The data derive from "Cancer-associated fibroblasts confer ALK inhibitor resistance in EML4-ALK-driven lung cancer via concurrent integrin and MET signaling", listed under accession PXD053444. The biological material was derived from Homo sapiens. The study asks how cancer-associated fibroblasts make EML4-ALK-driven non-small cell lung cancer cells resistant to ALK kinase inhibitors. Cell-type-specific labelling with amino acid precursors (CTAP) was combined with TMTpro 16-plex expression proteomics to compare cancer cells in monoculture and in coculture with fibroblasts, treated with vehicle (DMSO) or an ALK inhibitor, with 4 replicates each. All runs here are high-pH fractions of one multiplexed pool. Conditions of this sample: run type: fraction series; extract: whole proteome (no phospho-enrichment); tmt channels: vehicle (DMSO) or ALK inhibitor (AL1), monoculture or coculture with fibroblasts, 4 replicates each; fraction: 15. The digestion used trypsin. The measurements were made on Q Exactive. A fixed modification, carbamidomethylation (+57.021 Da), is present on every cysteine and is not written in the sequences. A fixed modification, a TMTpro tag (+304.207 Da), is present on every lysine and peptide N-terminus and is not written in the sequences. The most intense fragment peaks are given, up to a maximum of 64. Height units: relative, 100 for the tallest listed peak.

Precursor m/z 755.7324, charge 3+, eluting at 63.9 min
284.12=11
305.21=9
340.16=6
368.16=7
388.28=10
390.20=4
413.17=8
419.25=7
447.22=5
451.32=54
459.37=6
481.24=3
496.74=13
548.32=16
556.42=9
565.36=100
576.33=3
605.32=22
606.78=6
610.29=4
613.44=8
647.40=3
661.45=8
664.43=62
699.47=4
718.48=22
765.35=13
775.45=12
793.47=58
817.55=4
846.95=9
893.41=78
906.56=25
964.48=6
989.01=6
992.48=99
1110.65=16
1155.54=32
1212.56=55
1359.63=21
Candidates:
* NEGCQVYGFLEVNK (high, 99%)
Molecular formula: C88[13C]14H159N21[15N]4O30S; Precursor error: -0.1 ppm; Intensity explained: 82%; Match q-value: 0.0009; Order not shown by the fragments: E2-G3
Marked peaks: 451.32 -> y1, 565.36 -> y2, 664.43 -> y3, 793.47 -> y4, 906.56 -> y5, 1110.65 -> y7, 419.25 -> b1, 605.32 -> b3, 765.35 -> b4, 893.41 -> b5, 992.48 -> b6, 1155.54 -> b7, 1212.56 -> b8, 1359.63 -> b9, 647.40 -> y3-17, 775.45 -> y4-18, 964.48 -> a6, 368.16 -> internal-YGF, 390.20 -> internal-FLE, 447.22 -> internal-GFLE, 481.24 -> internal-YGFL, 305.21 -> intact tag